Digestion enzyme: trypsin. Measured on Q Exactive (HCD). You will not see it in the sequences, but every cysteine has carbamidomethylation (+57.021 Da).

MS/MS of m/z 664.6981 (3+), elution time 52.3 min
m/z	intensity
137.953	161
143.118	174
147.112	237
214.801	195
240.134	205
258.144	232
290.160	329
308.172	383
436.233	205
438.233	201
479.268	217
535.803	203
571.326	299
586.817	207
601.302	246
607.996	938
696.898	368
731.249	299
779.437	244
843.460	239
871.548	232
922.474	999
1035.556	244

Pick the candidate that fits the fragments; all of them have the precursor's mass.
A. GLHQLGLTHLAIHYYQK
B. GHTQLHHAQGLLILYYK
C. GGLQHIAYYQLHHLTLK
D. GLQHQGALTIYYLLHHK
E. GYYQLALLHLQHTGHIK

Best fit: A
Matched fragment ions of the b and y series: 11 for A, 1 for B, 1 for C, 2 for D and 3 for E.

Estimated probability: 0.99
What each peak is: 143.118 a2, 147.112 y1, 258.144 y2-NH3, 290.160 b3-H2O, 308.172 b3, 436.233 b4, 438.233 y3, 479.268 b9++, 535.803 b10++, 571.326 b11++, 586.817 y9++, 601.302 y4, 607.996 y15+++, 922.474 y7, 1035.556 y8